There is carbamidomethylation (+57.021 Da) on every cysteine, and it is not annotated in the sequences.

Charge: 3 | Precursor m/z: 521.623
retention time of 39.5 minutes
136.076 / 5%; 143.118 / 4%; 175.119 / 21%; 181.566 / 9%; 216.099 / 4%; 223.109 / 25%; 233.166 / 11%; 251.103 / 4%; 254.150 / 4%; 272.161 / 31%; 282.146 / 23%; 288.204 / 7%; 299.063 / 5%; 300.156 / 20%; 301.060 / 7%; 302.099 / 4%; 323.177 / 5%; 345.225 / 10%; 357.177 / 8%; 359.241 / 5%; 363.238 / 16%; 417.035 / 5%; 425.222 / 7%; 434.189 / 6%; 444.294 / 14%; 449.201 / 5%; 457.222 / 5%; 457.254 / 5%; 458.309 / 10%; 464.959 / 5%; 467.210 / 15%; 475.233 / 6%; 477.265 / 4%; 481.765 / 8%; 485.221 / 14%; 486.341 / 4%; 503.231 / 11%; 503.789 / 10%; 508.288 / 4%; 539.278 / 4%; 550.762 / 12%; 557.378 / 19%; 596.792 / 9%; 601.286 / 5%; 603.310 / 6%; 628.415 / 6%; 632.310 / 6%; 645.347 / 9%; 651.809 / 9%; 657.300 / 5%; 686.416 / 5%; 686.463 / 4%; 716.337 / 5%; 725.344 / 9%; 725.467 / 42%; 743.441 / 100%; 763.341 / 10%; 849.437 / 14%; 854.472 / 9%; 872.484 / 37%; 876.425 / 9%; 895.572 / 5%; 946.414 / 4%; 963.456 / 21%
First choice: SYTNTTK[Acetyl]PK[Acetyl]VIAR
Reliability: 90%
Modifications: acetylation on K7 and acetylation on K9 | Calculated mass: 1561.8464 Da | Order not shown by the fragments: S1-Y2, T3-T6, I11-A12
Ion assignments:
136.076: imm(Y)
143.118: imm(K(ac))
175.119: y1
223.109: a2
251.103: b2
359.241: y3
363.238: y6 2+
458.309: y4
628.415: y5
725.467: y6
895.572: y7

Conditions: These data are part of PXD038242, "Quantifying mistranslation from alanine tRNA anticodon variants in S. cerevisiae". In terms of species, the sample is from Saccharomyces cerevisiae. Sample details: material: cells; medium: medium lacking leucine and uracil. Enzymatic digestion was performed using trypsin. Instrument used: Orbitrap Eclipse. Fragmentation used: HCD.